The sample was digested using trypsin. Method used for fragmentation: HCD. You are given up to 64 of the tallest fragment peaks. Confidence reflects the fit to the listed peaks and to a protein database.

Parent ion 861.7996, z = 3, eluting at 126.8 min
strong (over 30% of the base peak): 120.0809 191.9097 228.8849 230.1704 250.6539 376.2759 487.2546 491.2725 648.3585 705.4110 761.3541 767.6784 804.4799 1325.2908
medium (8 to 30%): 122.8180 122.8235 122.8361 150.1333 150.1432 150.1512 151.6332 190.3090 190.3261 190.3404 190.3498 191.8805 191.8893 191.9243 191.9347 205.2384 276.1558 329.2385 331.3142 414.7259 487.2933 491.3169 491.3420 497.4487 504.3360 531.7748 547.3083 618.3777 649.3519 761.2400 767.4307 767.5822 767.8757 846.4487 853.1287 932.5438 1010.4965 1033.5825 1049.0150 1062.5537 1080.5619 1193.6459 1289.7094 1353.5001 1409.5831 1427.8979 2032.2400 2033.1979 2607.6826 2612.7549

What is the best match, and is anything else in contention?
(+229.16)-VAM(+15.99)TPTFSIELDTGAVSNQK(+229.16), confident, 99%

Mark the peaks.
705.4110 y4, 376.2759 y1, 648.3585 b4, 804.4799 y5, 120.0809 imm F, 230.1704 cleaved tag, 1033.5825 y8, 618.3777 y3, 1062.5537 b8-H2O, 504.3360 y2, 1193.6459 b9, 932.5438 y7, 1080.5619 b8, 329.2385 b1, 547.3083 b3

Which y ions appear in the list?
y1, y2, y3, y4, y5, y7 and y8.

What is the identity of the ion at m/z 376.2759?
Ion y1 is the peak at m/z 376.2759: the last residue (K), charge 1+.